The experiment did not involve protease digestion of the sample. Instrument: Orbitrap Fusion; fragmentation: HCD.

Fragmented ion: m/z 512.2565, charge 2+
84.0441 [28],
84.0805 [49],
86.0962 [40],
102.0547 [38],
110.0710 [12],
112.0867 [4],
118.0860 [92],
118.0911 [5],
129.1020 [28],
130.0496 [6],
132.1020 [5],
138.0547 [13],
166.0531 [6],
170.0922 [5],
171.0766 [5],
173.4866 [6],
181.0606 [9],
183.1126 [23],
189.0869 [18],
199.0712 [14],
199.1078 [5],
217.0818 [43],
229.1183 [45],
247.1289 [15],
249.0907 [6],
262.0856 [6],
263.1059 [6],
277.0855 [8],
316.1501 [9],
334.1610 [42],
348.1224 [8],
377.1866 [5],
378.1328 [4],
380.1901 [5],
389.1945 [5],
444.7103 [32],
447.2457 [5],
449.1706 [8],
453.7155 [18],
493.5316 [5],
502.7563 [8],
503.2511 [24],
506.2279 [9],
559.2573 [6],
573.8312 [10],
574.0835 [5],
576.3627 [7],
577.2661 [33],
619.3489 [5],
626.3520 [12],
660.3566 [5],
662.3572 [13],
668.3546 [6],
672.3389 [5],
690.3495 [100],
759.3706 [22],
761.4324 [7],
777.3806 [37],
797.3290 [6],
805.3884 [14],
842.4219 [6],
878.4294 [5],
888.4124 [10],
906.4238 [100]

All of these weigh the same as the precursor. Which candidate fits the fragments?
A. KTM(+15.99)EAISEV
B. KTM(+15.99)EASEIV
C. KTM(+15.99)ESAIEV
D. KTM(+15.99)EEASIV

A
Number of matched b and y ions: 12 for A, 7 for B, 8 for C and 5 for D.

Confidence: 99%
What each peak is: 906.42 [b8]; 690.35 [b6]; 118.09 [y1]; 84.08 [K-NH3 immonium]; 229.12 [y2-H2O]; 217.08 [internal SE]; 334.16 [y3]; 86.10 [L/I immonium]; 102.05 [E immonium]; 777.38 [b7]; 577.27 [b5]; 444.71 [b8-H2O 2+]; 84.04 [E-H2O immonium]; 503.25 [parent-H2O 2+]; 759.37 [b7-H2O]; 453.72 [b8 2+]; 189.09 [internal SE-CO]; 247.13 [y2]; 199.07 [internal SE-H2O]; 662.36 [a6]; 626.35 [b6-CH4SO]; 888.41 [b8-H2O]; 506.23 [b4]; 316.15 [y3-H2O]; 277.09 [internal M(+15.99)E]; 449.17 [internal TM(+15.99)EA]; 348.12 [internal M(+15.99)EA]; 249.09 [internal TM(+15.99)]; 559.26 [b5-H2O]; 842.42 [b8-CH4SO]; 380.19 [b7-H2O 2+]; 447.25 [y4]; 389.19 [b7 2+]; 878.43 [a8]; 377.19 [b3]; 672.34 [b6-H2O]; 378.13 [internal TM(+15.99)E]